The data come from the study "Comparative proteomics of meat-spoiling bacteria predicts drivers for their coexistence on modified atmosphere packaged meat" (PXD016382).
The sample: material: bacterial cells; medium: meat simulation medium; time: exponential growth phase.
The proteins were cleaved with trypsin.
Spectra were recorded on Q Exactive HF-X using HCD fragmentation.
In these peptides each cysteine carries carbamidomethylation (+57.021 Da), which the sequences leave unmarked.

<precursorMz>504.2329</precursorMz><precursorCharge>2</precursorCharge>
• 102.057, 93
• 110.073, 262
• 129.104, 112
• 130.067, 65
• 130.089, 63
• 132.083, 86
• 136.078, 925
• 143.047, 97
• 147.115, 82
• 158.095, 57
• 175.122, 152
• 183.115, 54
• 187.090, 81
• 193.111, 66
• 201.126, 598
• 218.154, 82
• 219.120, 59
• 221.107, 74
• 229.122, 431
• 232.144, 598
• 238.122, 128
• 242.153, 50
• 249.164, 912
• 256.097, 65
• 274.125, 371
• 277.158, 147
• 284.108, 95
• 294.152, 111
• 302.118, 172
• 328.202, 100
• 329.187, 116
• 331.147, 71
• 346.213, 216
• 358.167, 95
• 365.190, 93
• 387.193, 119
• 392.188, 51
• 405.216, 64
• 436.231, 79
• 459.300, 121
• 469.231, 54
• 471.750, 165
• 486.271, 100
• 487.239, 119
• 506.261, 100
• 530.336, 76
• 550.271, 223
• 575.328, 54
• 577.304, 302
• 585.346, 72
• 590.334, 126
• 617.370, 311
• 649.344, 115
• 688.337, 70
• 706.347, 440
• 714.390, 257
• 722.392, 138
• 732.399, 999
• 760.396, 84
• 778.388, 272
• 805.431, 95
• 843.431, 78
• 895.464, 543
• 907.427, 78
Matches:
- DWEATTER, probability 0.90
Modifications: none | Elemental formula: C42H62N12O17 | Order not shown by the fragments: D1-W2, T6-E7
Peak identities: 706.347 -> y6, 274.125 -> a2, 577.304 -> y5, 302.118 -> b2, 175.122 -> y1, 506.261 -> y4, 284.108 -> b2-H2O, 102.057 -> E immonium, 688.337 -> y6-H2O, 405.216 -> y3, 158.095 -> y1-NH3